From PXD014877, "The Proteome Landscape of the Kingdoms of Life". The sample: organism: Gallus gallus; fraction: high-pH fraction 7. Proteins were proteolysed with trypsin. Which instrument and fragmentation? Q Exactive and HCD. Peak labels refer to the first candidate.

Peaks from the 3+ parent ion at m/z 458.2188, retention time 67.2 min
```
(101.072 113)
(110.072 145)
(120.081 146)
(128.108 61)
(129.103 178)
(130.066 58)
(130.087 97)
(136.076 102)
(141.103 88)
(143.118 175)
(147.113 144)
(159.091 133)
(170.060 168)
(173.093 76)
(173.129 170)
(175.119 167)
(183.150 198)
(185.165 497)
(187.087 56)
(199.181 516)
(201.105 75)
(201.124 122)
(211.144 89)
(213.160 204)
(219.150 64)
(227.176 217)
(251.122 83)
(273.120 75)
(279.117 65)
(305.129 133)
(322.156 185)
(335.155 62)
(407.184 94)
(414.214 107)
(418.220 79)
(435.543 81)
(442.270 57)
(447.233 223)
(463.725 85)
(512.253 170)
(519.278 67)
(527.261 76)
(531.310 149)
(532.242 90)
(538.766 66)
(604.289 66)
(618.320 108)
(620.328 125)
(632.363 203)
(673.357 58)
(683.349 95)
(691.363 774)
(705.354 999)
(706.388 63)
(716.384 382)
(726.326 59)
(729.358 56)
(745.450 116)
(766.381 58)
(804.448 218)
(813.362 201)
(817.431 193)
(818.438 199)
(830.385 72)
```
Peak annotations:
ion	m/z
y1	175.119
y5	532.242
y6^2	335.155
y7	726.326
y8	813.362
y8^2	407.184
y9^2	463.725
y10^2	512.253
a2	322.156
imm. H	110.072
imm. Y	136.076
imm. W	159.091
Candidate: WYPLSGHGGNER (confidence 0.90)
Molecular formula: C61H85N19O18
Theoretical neutral mass: 1371.6320 Da
Precursor mass error: +1.9 ppm
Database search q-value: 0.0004
Precursor neutral mass: 1371.635 Da
Order taken from the database: W1-Y2, G8-E11